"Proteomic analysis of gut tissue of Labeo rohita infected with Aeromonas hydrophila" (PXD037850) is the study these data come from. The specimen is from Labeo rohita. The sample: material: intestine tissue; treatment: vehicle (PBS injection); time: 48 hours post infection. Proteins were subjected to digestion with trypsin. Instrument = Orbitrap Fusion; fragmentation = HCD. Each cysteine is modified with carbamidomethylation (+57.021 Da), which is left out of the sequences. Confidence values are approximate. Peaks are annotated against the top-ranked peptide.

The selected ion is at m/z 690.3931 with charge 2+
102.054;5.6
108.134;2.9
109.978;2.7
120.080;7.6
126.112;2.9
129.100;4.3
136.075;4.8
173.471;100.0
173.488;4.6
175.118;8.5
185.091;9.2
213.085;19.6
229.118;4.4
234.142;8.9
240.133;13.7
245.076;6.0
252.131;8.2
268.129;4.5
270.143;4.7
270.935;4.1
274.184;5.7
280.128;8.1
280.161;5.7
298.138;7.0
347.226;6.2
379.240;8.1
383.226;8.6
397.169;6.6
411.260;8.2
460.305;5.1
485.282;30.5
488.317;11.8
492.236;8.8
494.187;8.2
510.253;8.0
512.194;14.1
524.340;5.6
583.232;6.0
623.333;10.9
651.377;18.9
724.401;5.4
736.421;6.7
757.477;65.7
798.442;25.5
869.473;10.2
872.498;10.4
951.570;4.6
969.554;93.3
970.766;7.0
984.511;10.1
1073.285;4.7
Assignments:
- y2, 234.142
- y3, 347.226
- y4, 460.305
- y7, 757.477
- y7^2, 379.240
- y8, 872.498
- y9, 969.554
- y9^2, 485.282
- b3, 298.138
- y1-H2O, 129.100
- b3-H2O, 280.128
- a3, 270.143
- internal-PDPS, 397.169
- internal-PSLI, 411.260
- internal-PDPSL, 510.253
- internal-PSLIL, 524.340
- internal-PDPSLI, 623.333
Candidate: [Gln->pyro-Glu]-QSVLPDPSLILSK
Conf.: near certain
Other candidates: -
Elemental formula: C63H106N14O20; Calculated mass: 1378.7708 Da; Explained intensity: 44%; Backbone bonds with an ion: 7 of 12; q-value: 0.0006; Observed mass: 1378.772 Da; Order not fixed by the main ion series: Q1-V3, P7-L9, S12-K13